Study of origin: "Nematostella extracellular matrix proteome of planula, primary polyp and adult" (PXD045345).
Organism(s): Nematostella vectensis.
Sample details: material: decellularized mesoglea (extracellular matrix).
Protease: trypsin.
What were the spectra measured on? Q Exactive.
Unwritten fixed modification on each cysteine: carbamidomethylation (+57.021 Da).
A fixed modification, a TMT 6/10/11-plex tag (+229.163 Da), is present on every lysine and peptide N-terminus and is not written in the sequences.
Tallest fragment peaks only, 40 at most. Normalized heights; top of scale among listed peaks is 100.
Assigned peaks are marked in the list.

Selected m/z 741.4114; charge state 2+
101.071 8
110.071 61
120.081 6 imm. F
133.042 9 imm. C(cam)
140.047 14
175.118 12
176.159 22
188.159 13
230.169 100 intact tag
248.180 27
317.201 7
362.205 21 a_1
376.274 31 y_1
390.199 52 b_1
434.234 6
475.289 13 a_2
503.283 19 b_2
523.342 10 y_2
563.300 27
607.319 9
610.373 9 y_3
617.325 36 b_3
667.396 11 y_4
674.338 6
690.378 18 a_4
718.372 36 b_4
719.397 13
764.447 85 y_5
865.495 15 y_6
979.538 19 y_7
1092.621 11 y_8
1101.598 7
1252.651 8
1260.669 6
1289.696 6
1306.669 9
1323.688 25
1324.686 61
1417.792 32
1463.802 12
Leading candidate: CINTPGSFK - 99%
Share of listed intensity explained: 56% | Bonds covered: 8 of 8 | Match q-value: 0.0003 | Precursor neutral mass: 1480.808 Da